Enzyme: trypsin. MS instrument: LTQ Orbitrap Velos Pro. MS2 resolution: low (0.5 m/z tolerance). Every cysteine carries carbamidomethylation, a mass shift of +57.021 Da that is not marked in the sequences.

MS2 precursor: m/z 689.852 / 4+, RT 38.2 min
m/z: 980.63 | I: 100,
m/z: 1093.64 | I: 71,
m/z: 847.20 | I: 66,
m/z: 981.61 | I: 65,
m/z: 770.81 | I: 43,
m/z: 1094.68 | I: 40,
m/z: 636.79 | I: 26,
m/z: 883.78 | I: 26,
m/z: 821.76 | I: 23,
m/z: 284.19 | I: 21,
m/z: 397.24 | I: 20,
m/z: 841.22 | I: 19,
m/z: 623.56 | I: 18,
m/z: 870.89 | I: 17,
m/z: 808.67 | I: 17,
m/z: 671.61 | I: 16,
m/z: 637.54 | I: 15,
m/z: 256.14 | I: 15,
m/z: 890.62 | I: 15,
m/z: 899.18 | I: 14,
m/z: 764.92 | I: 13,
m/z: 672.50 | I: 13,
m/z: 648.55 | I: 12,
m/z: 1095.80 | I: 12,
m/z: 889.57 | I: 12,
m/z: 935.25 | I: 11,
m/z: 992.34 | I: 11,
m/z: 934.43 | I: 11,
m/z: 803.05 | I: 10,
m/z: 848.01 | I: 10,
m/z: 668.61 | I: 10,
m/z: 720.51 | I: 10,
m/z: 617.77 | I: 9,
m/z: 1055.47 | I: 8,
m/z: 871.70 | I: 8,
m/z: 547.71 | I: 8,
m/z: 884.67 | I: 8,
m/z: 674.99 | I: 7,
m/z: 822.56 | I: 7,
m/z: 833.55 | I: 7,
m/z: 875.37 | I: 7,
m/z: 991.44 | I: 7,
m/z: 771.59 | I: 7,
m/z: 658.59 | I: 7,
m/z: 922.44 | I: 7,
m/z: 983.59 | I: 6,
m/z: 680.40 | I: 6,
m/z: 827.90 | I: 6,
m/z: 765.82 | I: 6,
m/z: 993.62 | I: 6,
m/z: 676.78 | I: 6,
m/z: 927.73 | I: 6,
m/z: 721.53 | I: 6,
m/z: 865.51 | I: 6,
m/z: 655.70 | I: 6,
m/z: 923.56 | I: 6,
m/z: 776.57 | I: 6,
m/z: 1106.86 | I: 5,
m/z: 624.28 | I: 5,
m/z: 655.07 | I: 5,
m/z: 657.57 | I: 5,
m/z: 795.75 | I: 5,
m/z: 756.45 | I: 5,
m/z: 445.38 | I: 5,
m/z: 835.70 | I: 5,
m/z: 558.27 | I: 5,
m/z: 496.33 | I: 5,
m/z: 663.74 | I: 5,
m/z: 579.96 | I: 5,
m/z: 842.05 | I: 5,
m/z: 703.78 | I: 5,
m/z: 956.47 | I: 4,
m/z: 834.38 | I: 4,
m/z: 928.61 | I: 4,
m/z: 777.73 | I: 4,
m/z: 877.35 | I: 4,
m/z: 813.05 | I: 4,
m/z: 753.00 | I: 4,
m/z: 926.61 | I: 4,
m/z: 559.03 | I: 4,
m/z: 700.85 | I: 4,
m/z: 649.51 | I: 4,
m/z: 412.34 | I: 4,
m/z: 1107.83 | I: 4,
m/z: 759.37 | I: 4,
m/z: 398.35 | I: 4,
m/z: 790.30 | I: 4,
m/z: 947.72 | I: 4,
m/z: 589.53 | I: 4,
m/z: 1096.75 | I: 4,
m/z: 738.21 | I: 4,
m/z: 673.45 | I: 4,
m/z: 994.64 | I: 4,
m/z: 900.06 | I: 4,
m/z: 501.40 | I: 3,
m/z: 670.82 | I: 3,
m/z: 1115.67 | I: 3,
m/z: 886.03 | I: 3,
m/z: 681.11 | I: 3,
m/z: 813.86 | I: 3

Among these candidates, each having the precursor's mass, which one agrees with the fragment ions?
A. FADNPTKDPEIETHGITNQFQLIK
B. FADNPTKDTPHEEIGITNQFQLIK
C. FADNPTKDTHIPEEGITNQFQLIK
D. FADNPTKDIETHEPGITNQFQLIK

It's A: FADNPTKDPEIETHGITNQFQLIK. Matched ions (b and y): 31 for A, 26 for B, 25 for C and 25 for D.

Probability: 0.99
Labelled peaks: y4 at 501.40; y5 at 648.55; y6 at 776.57; y7 at 890.62; y14++ at 821.76; y17++ at 992.34; y20+++ at 770.81; y21+++ at 808.67; y22+++ at 847.20; b8 at 889.57; b10 at 1115.67; b16++ at 883.78; b19++ at 1055.47; y23+++ or b23+++ at 870.89; b17++ or y16++ at 934.43; y5 iso1 at 649.51